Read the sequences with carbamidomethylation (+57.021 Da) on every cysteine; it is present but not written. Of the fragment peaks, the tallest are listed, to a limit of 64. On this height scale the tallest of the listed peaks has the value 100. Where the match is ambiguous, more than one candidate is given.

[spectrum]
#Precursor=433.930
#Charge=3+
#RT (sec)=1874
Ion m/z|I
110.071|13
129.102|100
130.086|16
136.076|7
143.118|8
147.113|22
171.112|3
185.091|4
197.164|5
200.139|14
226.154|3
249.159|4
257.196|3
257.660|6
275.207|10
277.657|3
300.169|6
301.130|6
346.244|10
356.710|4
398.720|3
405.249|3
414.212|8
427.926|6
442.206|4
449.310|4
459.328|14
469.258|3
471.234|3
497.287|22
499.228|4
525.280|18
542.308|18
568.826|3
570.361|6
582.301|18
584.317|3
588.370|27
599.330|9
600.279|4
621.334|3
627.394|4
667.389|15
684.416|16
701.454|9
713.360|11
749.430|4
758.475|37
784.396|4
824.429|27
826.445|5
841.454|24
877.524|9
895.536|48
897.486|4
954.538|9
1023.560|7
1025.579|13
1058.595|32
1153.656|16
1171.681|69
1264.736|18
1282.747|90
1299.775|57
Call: KLYHGLELAKK
Confidence in the match: confident
Modified residues: none; Cleavages seen: 10 of 10; Residues whose order the peaks leave open: none
Peaks accounted for: y1-18 (129.102); y10 (1171.681); p (1299.775); y8 (895.536); y7 (758.475); y9 (1058.595); b7-17 (824.429); y5 (588.370); b7 (841.454); y1 (147.113); b4 (542.308); b5-17 (582.301); b4-17 (525.280); y1-17 (130.086); internal AK (200.139); y4 (459.328); imm(H) (110.071); b9 (1025.579); y2 (275.207); y3 (346.244); b5 (599.330); y6 (701.454); y8-18 (877.524); b8 (954.538); internal GL-28 (143.118); internal LYH (414.212); imm(Y) (136.076); internal YH (301.130); b5^2 (300.169); y5-18 (570.361); p-18^3 (427.926); b6^2 (356.710); internal LYHG (471.234); b3 (405.249); b8-17^2 (469.258); internal GL (171.112); y2-18 (257.196); b10-17^2 (568.826)

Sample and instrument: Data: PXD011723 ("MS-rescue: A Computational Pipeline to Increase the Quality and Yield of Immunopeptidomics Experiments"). The analysed material came from Homo sapiens. Immunopeptidomics of the Jurkat T-cell leukemia line, in which HLA class I peptides were isolated after cell lysis with different detergents at concentrations above or below their critical micelle concentration. The data serve to test a computational pipeline that refines peptide-spectrum assignment using the HLA allele binding specificities of the cell line. The sample: strain: Jurkat; material: cells; health: T-cell acute lymphoblastic leukemia; treatment: lysis with Triton X-100; dose: 0.113% (w/v); detergent concentration: high relative to critical micelle concentration; extract: HLA class I immunoprecipitation (W6/32); fraction: pooled odd fractions. Data were acquired on peptides that had not been treated with a protease. For these measurements the instrument was Orbitrap Fusion Lumos.